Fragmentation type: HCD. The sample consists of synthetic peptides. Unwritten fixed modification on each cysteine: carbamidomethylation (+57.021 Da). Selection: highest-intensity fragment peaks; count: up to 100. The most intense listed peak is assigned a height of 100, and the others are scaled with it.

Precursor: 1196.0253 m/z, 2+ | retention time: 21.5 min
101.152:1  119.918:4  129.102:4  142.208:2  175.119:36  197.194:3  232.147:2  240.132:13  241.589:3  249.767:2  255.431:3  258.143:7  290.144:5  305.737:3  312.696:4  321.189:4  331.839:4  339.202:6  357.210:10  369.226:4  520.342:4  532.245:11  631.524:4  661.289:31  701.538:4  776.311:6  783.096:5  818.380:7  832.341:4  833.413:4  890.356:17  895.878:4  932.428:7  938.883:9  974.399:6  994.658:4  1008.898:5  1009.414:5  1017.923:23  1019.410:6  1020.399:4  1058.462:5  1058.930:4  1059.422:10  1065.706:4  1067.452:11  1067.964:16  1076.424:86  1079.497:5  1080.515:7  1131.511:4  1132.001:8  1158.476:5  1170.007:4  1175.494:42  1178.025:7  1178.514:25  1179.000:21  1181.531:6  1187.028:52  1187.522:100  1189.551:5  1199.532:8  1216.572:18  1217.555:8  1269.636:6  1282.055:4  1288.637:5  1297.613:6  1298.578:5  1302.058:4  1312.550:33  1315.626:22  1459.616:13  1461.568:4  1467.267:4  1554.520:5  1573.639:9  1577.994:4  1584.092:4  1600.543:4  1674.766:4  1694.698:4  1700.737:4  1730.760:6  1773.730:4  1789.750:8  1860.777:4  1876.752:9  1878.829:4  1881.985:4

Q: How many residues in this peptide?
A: Length: 21 residues.

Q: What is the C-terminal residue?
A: Arginine (R).

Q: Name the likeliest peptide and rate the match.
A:
#1 EKVSASSENFHVGENDENQDR (firm)

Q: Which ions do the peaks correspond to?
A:
175.119,y1
240.132,b2-H2O
258.143,b2
290.144,y2
339.202,b3-H2O
357.210,b3
532.245,y4
661.289,y5
776.311,y6
818.380,b8
890.356,y7
932.428,b9
938.883,y16^2
974.399,y17^2
1008.898,y18-H2O^2
1009.414,y18-NH3^2
1017.923,y18^2
1019.410,y8
1058.462,y19-H2O^2
1058.930,y19-NH3^2
1067.452,y19^2
1076.424,y9
1079.497,b10
1131.511,y20^2
1158.476,y10-NH3
1175.494,y10
1187.028,parent-H2O^2
1187.522,parent-NH3^2
1199.532,b11-NH3
1216.572,b11
1297.613,b12-H2O
1298.578,b12-NH3
1312.550,y11
1315.626,b12
1459.616,y12
1573.639,y13
1730.760,b16
1789.750,y15
1876.752,y16

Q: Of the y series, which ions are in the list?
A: y1, y2, y4, y5, y6, y7, y8, y9, y10, y11, y12, y13, y15, y16, y17, y18, y19 and y20.

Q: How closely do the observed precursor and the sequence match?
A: Error -0.4 ppm vs. calculated m/z 1196.0258.

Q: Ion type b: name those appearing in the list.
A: b2, b3, b8, b9, b10, b11, b12 and b16.

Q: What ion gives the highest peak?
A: Ion: parent-NH3^2. m/z: 1187.522. Corresponds to the whole peptide after loss of ammonia.